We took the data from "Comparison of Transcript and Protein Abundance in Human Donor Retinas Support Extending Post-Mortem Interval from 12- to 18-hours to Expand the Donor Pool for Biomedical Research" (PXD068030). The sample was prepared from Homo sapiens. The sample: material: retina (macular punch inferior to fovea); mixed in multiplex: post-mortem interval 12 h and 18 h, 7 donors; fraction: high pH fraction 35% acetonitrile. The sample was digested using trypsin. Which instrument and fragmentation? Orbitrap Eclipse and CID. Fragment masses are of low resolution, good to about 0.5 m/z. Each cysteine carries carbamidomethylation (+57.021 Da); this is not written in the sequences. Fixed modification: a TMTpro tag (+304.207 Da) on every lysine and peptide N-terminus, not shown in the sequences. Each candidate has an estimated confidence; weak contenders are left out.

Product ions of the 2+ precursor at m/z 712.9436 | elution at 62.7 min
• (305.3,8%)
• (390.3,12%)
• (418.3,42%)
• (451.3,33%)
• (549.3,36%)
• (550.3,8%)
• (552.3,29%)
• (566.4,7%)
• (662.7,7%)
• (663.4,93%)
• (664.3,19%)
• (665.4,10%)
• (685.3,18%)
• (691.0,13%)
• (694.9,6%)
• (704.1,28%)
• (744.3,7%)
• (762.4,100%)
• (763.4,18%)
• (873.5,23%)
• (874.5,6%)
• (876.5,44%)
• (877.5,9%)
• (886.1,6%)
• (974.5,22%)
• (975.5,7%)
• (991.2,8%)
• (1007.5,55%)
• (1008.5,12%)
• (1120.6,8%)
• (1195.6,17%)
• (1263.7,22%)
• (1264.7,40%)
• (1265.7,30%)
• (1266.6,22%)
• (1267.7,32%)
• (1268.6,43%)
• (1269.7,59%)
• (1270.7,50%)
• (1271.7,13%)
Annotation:
451.3: y1 +K
552.3: y2 +T
665.4: y3 +L
762.4: y4 +P
876.5: y5 +N
1007.5: y6 +M
418.3: b1 +L
549.3: b2 +M
663.4: b3 +N
873.5: b5 +PL
974.5: b6 +T
744.3: y4-18
390.3: a1
704.1: prec-18^2+
550.3: b2 M+1
664.3: b3 M+1
763.4: y4 M+1
874.5: b5 M+1
877.5: y5 M+1
975.5: b6 M+1
1008.5: y6 M+1
Putative peptide: LMNPLTK
P(correct): 99%
Modified residues: only the fixed ones
Molecular formula: C52[13C]14H115N11[15N]4O16S
Precursor error: +0.6 ppm
Cleavages seen: 6 of 6
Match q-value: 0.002
Species: Homo sapiens
Measured neutral mass: 1423.873 Da
Residues whose order the peaks leave open: none